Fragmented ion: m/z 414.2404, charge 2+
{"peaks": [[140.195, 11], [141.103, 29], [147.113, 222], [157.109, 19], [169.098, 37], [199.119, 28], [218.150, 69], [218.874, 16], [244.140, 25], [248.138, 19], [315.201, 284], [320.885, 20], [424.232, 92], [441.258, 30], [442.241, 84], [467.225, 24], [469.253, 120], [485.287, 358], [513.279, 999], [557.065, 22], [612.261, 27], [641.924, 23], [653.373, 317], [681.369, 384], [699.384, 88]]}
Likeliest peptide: RSPTAPAK
Estimated confidence: very strong, 99%
Alternative assignments: none
Monoisotopic mass: 826.4661 Da; Share of listed intensity explained: 87%; Backbone bonds with an ion: 5 of 7; Measured neutral mass: 826.466 Da
Peak identities: [(141.103, "int. AP-CO"), (147.113, "y1"), (169.098, "int. AP"), (218.150, "y2"), (244.140, "b2"), (248.138, "b5-H2O^2+"), (315.201, "y3"), (424.232, "b4-H2O"), (442.241, "b4"), (485.287, "a5"), (513.279, "b5"), (653.373, "a7"), (681.369, "b7")]

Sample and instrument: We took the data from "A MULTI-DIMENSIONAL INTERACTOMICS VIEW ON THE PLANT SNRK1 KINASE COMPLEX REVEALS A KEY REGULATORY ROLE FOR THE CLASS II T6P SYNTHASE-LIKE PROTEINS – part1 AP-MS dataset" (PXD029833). The sample analysed here came from Arabidopsis thaliana. Peptides were generated by digestion with trypsin.